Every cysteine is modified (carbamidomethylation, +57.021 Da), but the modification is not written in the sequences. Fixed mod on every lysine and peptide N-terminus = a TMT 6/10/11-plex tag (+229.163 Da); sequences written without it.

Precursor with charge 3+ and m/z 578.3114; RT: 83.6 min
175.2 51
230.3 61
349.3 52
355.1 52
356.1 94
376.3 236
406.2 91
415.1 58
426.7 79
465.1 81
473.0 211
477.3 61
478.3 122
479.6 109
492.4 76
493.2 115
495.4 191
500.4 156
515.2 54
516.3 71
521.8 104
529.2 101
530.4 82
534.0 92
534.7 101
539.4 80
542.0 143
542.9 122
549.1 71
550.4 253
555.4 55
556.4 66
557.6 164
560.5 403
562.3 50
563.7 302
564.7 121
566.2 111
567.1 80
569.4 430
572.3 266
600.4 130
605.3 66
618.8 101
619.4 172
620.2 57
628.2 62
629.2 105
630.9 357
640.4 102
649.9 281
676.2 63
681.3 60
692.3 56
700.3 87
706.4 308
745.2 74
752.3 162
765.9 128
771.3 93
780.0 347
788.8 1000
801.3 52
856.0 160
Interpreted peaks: no ion series assigned
Peptide: not identified
Neutral mass: 1731.912 Da

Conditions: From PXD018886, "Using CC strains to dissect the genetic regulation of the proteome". organism=Mus musculus. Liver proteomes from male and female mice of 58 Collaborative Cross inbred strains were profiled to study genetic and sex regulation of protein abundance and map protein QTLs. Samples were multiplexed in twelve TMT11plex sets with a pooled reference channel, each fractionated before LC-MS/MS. Conditions of this sample: material: liver; strain: Collaborative Cross inbred strains (mixed); mixed: 10 Collaborative Cross mice of both sexes plus pooled reference channel. Enzymatic digestion was performed using trypsin. Spectra were acquired by CID fragmentation; the instrument was Orbitrap Fusion Lumos. Fragment tolerance: 0.5 m/z.